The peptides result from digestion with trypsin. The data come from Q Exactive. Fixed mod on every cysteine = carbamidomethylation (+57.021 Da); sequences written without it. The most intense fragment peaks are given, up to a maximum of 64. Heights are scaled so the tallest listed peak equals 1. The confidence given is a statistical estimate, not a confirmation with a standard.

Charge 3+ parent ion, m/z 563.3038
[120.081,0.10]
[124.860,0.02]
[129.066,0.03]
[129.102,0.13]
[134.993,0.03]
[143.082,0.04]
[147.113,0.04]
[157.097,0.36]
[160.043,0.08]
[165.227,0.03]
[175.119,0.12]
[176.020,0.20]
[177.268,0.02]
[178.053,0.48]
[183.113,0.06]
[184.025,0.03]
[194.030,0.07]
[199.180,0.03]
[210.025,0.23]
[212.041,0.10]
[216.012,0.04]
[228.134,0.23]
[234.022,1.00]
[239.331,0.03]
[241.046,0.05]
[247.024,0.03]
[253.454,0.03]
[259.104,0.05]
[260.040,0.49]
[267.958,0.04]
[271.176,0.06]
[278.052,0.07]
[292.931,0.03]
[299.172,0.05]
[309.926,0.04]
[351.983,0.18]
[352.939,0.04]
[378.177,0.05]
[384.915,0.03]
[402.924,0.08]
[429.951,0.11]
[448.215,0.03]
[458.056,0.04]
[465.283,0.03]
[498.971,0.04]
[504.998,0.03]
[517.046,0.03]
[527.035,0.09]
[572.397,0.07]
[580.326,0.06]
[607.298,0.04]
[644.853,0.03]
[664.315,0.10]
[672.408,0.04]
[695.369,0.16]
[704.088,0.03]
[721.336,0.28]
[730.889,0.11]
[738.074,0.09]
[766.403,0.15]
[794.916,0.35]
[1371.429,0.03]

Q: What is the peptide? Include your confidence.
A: VGAATETELEDRKLR (99%)

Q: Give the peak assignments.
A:
  157.097 b2
  794.916 y14 2+
  228.134 b3
  695.369 y11 2+
  766.403 y13 2+
  129.102 a2
  175.119 y1
  730.889 y12 2+
  572.397 y4
  271.176 y2-NH3
  580.326 y9 2+
  299.172 b4
  465.283 y7 2+
  644.853 y10 2+